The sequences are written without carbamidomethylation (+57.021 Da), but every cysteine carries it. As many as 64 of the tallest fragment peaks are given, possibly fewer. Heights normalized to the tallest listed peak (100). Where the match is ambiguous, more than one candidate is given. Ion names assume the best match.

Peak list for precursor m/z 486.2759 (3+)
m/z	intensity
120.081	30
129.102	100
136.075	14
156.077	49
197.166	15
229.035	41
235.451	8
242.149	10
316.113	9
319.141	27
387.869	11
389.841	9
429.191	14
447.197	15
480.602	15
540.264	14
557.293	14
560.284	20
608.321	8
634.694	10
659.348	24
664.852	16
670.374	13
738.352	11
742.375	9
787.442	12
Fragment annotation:
mz,ion
156.077,y1
319.141,y2
447.197,y3
560.284,y4
659.348,y5
787.442,y6
608.321,y10^2
664.852,y11^2
557.293,b5
670.374,b6
540.264,b5-17
480.602,prec-17^3
242.149,internal LQ
316.113,internal EDA
136.075,immonium Y
Proposed peptide: KIEDAIKVLQYH [0.99]
PTMs: none
Calculated mass: 1455.8086 Da
Error: -1.8 ppm
Share of listed intensity explained: 50%
Bond coverage: 9 of 11
Source protein: Diphosphoinositol polyphosphate phosphohydrolase 1 (NUDT3, O95989)
Protein positions: 121-132
Organism: Homo sapiens
Neutral mass: 1455.806 Da

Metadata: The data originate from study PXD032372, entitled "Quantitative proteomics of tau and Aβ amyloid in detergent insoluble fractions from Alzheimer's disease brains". The sample was obtained from Homo sapiens. Conditions of this sample: material: frontal cortex; clinical group: Alzheimer's disease. Proteins were cut into peptides with Lys-N. Mass spectrometer Orbitrap Eclipse, fragmentation HCD.